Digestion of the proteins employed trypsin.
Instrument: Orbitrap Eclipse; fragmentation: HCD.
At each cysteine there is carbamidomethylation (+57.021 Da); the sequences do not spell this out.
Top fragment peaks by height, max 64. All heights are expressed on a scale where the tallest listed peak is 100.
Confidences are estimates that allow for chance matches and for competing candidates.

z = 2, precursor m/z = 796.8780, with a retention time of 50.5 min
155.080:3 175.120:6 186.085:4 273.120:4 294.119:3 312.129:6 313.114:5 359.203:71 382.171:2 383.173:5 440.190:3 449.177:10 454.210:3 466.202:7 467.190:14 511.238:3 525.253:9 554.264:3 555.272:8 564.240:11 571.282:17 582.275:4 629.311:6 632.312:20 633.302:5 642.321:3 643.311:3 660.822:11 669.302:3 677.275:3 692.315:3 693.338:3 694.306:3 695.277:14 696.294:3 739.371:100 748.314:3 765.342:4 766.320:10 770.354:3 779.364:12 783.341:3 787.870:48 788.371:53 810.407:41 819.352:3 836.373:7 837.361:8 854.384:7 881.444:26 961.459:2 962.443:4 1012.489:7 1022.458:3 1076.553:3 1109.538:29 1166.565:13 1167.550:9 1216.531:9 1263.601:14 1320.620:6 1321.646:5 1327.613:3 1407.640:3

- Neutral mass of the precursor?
  In daltons, 1591.741, from (m/z − 1.00728) × 2.

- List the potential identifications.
  QGSGPGPMAAPAPDPSR
Conf.: very strong, 99%
Close rivals: none in contention

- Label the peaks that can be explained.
  m/z 155.080: internal-GP
m/z 175.120: y1
m/z 186.085: b2
m/z 273.120: b3
m/z 312.129: b4-H2O
m/z 313.114: b4-NH3
m/z 359.203: y3
m/z 383.173: internal-PGPM
m/z 454.210: internal-PGPMA
m/z 466.202: b6-H2O
m/z 467.190: b6-NH3
m/z 554.264: y5-NH3
m/z 555.272: y11++
m/z 564.240: b7-NH3
m/z 571.282: y5
m/z 632.312: y13++
m/z 642.321: y6
m/z 660.822: y14++
m/z 694.306: b8-H2O
m/z 695.277: b8-NH3
m/z 739.371: y7
m/z 765.342: b9-H2O
m/z 766.320: b9-NH3
m/z 783.341: b9
m/z 787.870: precursor-H2O++
m/z 788.371: precursor-NH3++
m/z 810.407: y8
m/z 836.373: b10-H2O
m/z 837.361: b10-NH3
m/z 854.384: b10
m/z 881.444: y9
m/z 1012.489: y10
m/z 1022.458: b12
m/z 1109.538: y11
m/z 1166.565: y12
m/z 1216.531: b14-H2O
m/z 1263.601: y13
m/z 1320.620: y14